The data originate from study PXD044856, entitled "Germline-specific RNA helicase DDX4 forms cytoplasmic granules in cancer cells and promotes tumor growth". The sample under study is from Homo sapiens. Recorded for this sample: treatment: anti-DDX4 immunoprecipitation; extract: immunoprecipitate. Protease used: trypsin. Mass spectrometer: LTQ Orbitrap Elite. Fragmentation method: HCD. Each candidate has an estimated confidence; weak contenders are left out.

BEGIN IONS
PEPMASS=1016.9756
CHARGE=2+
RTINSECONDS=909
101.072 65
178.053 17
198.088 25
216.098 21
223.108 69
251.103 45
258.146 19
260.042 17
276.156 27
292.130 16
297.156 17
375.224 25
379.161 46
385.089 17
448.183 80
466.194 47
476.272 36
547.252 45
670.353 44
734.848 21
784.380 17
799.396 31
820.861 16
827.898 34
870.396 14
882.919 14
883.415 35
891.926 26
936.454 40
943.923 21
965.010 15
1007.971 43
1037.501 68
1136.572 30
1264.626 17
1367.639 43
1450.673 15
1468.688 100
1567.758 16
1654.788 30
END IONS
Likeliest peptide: SYQSVTCQVTHEGHTVEK
Posterior probability: 0.99
Mass error: +2.3 ppm
Cleavages seen: 15 of 17
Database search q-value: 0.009
Measured neutral mass: 2031.937 Da
Residues whose order the peaks leave open: S1-Y2, G13-H14
Ion assignments: Q immonium (101.072) | internal QS-H2O (198.088) | internal QS (216.098) | a2 (223.108) | b2 (251.103) | y2-H2O (258.146) | y2 (276.156) | internal YQ (292.130) | y3 (375.224) | b3 (379.161) | b4-H2O (448.183) | b4 (466.194) | y4 (476.272) | b5-H2O (547.252) | y6 (670.353) | y13++ (734.848) | y14++ (784.380) | y7 (799.396) | b15-H2O++ (820.861) | y15++ (827.898) | b16-H2O++ (870.396) | y16-H2O++ (882.919) | y16-NH3++ (883.415) | y16++ (891.926) | y8 (936.454) | b17++ (943.923) | precursor-H2O++ (1007.971) | y9 (1037.501) | y10 (1136.572) | y11 (1264.626) | y12 (1367.639) | y13-H2O (1450.673) | y13 (1468.688) | y14 (1567.758) | y15 (1654.788)